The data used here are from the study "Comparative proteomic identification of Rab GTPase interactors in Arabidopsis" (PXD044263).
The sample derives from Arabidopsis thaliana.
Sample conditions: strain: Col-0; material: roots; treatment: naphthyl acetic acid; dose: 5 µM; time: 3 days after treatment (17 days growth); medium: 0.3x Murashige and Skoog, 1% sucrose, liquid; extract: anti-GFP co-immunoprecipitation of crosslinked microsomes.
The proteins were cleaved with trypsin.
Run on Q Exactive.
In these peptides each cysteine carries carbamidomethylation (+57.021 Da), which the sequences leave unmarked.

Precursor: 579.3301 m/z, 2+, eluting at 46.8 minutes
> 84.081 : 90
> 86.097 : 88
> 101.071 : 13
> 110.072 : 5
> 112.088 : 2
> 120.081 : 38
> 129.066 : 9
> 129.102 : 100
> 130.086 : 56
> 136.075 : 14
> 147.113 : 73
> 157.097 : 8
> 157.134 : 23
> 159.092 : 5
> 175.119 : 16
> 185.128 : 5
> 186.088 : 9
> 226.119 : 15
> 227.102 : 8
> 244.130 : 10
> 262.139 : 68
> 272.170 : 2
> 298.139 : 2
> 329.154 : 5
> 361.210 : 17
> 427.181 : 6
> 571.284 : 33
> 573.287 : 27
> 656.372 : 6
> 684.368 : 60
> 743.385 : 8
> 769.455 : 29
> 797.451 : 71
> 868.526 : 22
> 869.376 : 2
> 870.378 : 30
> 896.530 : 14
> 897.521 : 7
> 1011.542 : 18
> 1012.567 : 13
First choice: GDRIELLVDK
Confidence: 0.99
Runners-up: none in contention
Mods: none; Formula: C50H88N14O17; Mass error: +0.4 ppm; Matched intensity: 71%; Backbone bonds with an ion: 6 of 9; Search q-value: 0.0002; Measured neutral mass: 1156.646 Da
Peaks accounted for: 129.102: y1-H2O; 84.081: immonium K-NH3; 86.097: immonium L/I; 147.113: y1; 797.451: b7; 262.139: y2; 684.368: b6; 130.086: y1-NH3; 571.284: b5; 769.455: a7; 1011.542: b9; 361.210: y3; 244.130: y2-H2O; 656.372: a6; 329.154: b3; 112.088: immonium R-NH3